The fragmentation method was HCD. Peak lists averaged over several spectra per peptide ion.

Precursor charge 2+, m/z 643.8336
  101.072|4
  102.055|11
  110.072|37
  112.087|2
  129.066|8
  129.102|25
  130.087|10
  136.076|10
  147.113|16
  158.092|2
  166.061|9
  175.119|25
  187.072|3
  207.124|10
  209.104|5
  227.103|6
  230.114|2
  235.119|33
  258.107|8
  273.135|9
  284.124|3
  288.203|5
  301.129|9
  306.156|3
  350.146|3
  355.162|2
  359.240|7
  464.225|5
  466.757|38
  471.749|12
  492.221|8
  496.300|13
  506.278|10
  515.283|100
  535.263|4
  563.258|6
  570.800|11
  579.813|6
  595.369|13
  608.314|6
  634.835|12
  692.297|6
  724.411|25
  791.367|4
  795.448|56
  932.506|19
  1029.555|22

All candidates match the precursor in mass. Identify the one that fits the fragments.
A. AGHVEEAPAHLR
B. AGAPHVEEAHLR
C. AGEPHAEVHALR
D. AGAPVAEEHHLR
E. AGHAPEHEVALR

C (AGEPHAEVHALR).

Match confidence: confident
Marked peaks: 175.119: y(1); 288.203: y(2); 359.240: y(3); 496.300: y(4); 595.369: y(5); 724.411: y(6); 795.448: y(7); 932.506: y(8); 466.757: y(8)^2; 1029.555: y(9); 515.283: y(9)^2; 608.314: y(11)^2; 129.066: b(2); 258.107: b(3); 355.162: b(4); 492.221: b(5); 563.258: b(6); 692.297: b(7); 791.367: b(8); 158.092: y(1)-NH3; 506.278: y(9)-H2O^2; 570.800: y(10)-H2O^2; 101.072: a(2); 230.114: a(3); 464.225: a(5); 535.263: a(6); 634.835: precursor-H2O^2; 187.072: int(GE); 207.124: int(PH-CO); 209.104: int(HA); 227.103: int(EP); 235.119: int(PH); 284.124: int(GEP); 306.156: int(PHA); 102.055: E immonium; 110.072: H immonium; 112.087: R-NH3 immonium